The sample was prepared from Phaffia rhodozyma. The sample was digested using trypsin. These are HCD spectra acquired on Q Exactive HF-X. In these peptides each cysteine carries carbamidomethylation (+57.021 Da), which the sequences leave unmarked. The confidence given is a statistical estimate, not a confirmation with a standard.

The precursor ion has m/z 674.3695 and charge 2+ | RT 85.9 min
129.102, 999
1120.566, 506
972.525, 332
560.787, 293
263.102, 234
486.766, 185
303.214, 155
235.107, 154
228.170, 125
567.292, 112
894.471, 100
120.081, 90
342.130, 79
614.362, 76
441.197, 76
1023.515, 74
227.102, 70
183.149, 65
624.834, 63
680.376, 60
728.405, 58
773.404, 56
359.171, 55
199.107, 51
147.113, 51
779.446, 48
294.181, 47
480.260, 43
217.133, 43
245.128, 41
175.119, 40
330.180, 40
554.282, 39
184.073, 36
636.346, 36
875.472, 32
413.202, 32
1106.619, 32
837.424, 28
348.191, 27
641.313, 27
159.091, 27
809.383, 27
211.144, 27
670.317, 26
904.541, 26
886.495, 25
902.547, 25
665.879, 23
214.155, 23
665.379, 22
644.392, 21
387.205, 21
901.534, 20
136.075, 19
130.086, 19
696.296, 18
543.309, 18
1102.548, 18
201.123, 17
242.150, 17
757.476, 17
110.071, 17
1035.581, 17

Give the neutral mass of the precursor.
With 1.00728 as the proton mass, (m/z − 1.00728) × 2 = 1346.724 Da.

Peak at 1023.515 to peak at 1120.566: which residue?
Delta = 97.051; match: proline (P) (residue mass 97.053).

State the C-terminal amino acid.
K, that is, lysine.

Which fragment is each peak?
129.102 y1-H2O, 1120.566 y9, 560.787 y9++, 228.170 b2, 567.292 y4, 894.471 y7, 120.081 immonium F, 342.130 int(PED), 441.197 int(PEDV), 1023.515 y8, 624.834 y10++, 680.376 y5, 147.113 y1, 779.446 y6, 294.181 y2, 480.260 y3, 554.282 int(PEDVI), 641.313 int(PEDVIS), 159.091 immonium W, 211.144 b2-NH3, 387.205 int(ISW), 130.086 y1-NH3, 1102.548 y9-H2O

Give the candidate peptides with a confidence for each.
VKPEDVISWFK
Probability: 99%
Likely interfering peptide: QLAMFLMLKPR, 2+, precursor 674.38. Ions: 175.119 y1, 242.150 b2, 644.392 y5, 757.476 y6, 904.541 y7, 1035.581 y8, 1106.619 y9